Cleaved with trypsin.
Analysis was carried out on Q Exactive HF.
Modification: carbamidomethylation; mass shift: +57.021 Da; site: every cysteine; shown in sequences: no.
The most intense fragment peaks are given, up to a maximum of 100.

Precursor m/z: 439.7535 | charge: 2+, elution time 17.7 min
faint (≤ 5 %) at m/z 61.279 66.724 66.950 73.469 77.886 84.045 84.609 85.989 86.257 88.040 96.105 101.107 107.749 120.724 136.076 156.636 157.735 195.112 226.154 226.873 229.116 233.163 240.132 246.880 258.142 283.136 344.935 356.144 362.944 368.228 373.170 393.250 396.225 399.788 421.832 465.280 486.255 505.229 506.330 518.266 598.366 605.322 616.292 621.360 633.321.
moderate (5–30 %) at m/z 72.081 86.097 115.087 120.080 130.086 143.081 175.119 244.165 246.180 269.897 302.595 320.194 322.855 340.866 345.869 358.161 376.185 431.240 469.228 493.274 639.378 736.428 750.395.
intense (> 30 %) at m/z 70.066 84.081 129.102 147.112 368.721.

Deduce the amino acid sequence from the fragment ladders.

In neutral form, the 2+ precursor at m/z 439.7535 has a mass of 877.492 Da.

The y-ion series, read from the C-terminus, with a start of 19.018 (water plus a proton):
y1 147.112: +128.094 = K
y2 246.180: +99.068 = V
y3 393.250: +147.070 = F
y4 506.330: +113.080 = L/I
y5 621.360: +115.030 = D
y6 750.395: +129.035 = E
Last y ion to whole peptide (MH+): 128.10 = K

b-ion ladder, read starting at the N-terminus, from a single proton (1.007):
b2 258.142: +257.135 = a mass that would fit A + W, or E + K, or R + T
b3 373.170: +115.028 = D
b4 486.255: +113.085 = L/I
b5 633.321: +147.066 = F
Mass difference, last b ion to MH+ minus H2O: 227.17 = a mass that would fit K + V

So the match is KEDLFVK, and its mass works out to 877.491 Da. Telling L from I takes more than these masses.

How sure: firm
Peak assignments: 84.081 Imm-K-NH3, 129.102 y1-H2O, 147.112 y1, 72.081 Imm-V, 130.086 y1-NH3, 120.080 Imm-F, 431.240 precursor-NH3^2+, 86.097 Imm-L/I, 246.180 y2, 376.185 int(DLF), 750.395 y6, 358.161 int(EDL), 469.228 b4-NH3, 393.250 y3, 633.321 b5, 505.229 int(EDLF), 506.330 y4, 258.142 b2, 373.170 b3, 621.360 y5, 101.107 a1, 616.292 b5-NH3, 605.322 a5, 356.144 b3-NH3, 84.045 Imm-E-H2O, 240.132 b2-H2O, 486.255 b4, 88.040 Imm-D